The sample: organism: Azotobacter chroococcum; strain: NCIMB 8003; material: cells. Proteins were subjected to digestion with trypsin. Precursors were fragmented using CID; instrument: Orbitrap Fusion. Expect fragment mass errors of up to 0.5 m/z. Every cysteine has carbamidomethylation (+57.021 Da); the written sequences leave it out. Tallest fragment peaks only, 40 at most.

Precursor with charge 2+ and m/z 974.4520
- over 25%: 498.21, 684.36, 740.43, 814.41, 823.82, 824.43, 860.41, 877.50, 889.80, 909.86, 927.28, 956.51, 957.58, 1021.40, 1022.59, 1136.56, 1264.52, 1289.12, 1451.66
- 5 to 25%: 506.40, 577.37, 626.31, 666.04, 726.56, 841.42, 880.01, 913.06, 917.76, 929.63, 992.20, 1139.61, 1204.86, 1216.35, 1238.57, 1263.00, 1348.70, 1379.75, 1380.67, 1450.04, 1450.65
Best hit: DGEPVWQDPALYADESR
Conf.: confident, 99%
Modified residues: none
Formula: C85H122N22O31
Share of listed intensity explained: 37%
Cleavages seen: 8 of 16
Order not fixed by the main ion series: D1-E3, P4-V5, P9-L11, D14-R17
Peak labels: y14++ at 823.82; y9 at 1021.40; y10 at 1136.56; b8 at 927.28; b5 at 498.21; b6 at 684.36; y11 at 1264.52; y6 at 740.43; y9 13C at 1022.59; y12 at 1450.65; y5 at 577.37; y4 at 506.40